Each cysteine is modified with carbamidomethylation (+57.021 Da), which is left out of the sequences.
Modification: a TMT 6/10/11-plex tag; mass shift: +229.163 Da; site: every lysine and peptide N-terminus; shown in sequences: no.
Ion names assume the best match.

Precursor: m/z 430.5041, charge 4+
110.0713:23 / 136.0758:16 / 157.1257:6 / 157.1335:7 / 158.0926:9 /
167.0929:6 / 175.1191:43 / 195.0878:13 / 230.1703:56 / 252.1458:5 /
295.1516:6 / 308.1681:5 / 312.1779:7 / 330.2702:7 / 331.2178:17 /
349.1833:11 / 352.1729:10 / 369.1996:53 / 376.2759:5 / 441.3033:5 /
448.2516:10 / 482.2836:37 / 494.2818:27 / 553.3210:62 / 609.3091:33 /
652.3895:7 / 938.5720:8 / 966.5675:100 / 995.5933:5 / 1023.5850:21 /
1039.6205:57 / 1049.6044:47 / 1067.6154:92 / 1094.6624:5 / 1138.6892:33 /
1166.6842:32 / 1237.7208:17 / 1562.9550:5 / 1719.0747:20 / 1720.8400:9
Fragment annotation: y1 +R 175.12 | y2 +H 312.18 | y3 +G 369.20 | y4 +L 482.28 | y5 +A 553.32 | y6 +V 652.39 | b1 +T 331.22 | b2 +Y 494.28 | b3 +D 609.31 | b4 +K 966.57 | b5 +T 1067.62 | b6 +V 1166.68 | b7 +A 1237.72 | y1-NH3 158.09 | y2-NH3 295.15 | y3-NH3 352.17 | b5-H2O 1049.60 | a4 938.57 | a5 1039.62 | a6 1138.69 | internal GH-CO 167.09 | internal GH 195.09 | immonium H 110.07 | immonium Y 136.08 | intact tag 230.17
Best hit: TYDKTVALGHR (almost certain)
Modified residues: only the fixed ones; Elemental formula: C71[13C]8H129N19[15N]2O21; Theoretical neutral mass: 1717.9881 Da; Bonds covered: 10 of 10; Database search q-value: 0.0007; Source protein: 26S proteasome non-ATPase regulatory subunit 6 (PSMD6, Q15008); Taxon: Homo sapiens; Order not shown by the fragments: none

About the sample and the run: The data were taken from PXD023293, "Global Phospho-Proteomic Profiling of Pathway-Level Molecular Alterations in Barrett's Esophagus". Sample from Homo sapiens. Biopsies lysed in 8 M urea, homogenized, reduced/alkylated, trypsin digested, TMT-11plex labelled and pooled; offline reverse-phase fractionation (discovery cohort); TiO2 phosphopeptide enrichment; Easy nLC 1200 nanoflow LC on Q Exactive HF-X, HCD; MaxQuant search. Experimental condition: material: esophageal biopsy; multiplexed: Barrett's esophagus, paired adjacent normal and non-Barrett's control biopsies. Peptides were generated by digestion with trypsin. Acquisition instrument: Q Exactive HF-X. Fragment m/z values are singly charged equivalents where a charge could be assigned, and as recorded otherwise.